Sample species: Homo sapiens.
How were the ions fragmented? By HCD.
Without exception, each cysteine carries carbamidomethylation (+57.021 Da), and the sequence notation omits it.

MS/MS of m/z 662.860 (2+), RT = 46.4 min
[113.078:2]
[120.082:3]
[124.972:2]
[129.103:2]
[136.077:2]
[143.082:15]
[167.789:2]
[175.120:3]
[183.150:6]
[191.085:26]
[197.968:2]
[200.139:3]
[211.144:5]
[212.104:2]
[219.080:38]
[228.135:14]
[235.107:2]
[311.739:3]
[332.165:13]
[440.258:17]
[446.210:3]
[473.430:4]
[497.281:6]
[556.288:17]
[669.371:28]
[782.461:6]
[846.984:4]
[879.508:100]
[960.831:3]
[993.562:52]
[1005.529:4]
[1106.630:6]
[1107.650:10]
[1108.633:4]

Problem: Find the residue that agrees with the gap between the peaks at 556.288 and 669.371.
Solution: The gap comes to 113.083. The residue that fits is leucine or isoleucine (L/I), residue mass 113.084.

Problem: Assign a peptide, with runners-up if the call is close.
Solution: SMINPIIYAFR
Probability: 99%

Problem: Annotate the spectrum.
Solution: 120.082 (F immonium) | 136.077 (Y immonium) | 175.120 (y1) | 183.150 (int. PI-CO) | 191.085 (a2) | 200.139 (int. IN-CO) | 211.144 (int. PI) | 212.104 (int. NP) | 219.080 (b2) | 228.135 (int. IN) | 235.107 (int. YA) | 332.165 (b3) | 440.258 (y7++) | 446.210 (b4) | 497.281 (y8++) | 556.288 (y4) | 669.371 (y5) | 782.461 (y6) | 879.508 (y7) | 993.562 (y8) | 1106.630 (y9)

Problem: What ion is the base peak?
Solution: The peak at m/z 879.508 is the ion y7, which here means the last 7 residues (PIIYAFR), charge 1+.

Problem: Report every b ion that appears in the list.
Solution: b2, b3 and b4.

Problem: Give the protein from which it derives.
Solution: G-protein coupled receptor 6 (GPR6, P46095), residues 322 to 332 (not unique: other genes encoding it, 1).